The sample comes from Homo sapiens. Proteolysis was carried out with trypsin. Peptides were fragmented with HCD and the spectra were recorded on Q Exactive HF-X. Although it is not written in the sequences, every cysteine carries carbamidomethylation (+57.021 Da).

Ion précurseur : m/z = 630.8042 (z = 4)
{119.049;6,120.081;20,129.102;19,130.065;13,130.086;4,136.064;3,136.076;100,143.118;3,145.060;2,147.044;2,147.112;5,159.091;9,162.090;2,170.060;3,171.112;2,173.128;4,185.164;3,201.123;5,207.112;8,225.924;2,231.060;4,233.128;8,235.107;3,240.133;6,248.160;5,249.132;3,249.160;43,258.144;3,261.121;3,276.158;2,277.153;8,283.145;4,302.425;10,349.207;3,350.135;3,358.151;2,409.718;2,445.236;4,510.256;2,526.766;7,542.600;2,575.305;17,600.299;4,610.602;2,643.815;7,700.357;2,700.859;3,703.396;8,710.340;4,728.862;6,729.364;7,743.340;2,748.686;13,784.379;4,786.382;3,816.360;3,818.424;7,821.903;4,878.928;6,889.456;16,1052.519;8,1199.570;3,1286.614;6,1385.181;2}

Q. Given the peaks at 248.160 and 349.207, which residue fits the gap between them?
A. The gap amounts to 101.047; the matching residue is threonine (T) at residue mass 101.048.

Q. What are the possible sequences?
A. YLDDEKNWGLSFYADKPETTK (prob. 0.99)

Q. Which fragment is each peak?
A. 147.11 y1; 248.16 y2; 349.21 y3; 575.31 y5; 703.40 y6; 818.42 y7; 409.72 y7++; 889.46 y8; 445.24 y8++; 1052.52 y9; 526.77 y9++; 1199.57 y10; 600.30 y10++; 1286.61 y11; 643.82 y11++; 700.36 y12++; 728.86 y13++; 821.90 y14++; 878.93 y15++; 710.34 y18+++; 748.69 y19+++; 786.38 y20+++; 277.15 b2; 816.36 b13++; 129.10 y1-H2O; 130.09 y1-NH3; 249.16 a2; 143.12 internal-GL-CO; 171.11 internal-GL; 173.13 internal-LS-CO; 201.12 internal-LS; 207.11 internal-SF-CO; 231.06 internal-DD; 235.11 internal-SF; 240.13 internal-EK-H2O; 258.14 internal-EK; 350.14 internal-YAD; 358.15 internal-NWG; 120.08 immonium F; 136.08 immonium Y; 159.09 immonium W; 700.86 y12++ isotope; 729.36 y13++ isotope

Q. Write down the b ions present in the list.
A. b2 and b13.

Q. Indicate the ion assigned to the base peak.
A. You are looking at immonium Y at m/z 136.076, which corresponds to the immonium ion of tyrosine.

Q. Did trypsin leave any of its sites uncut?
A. No cut occurred after K6, so the count is 1.

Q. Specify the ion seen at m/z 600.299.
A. The signal at m/z 600.299 is annotated y10++: the last 10 residues (FYADKPETTK), charge 2+.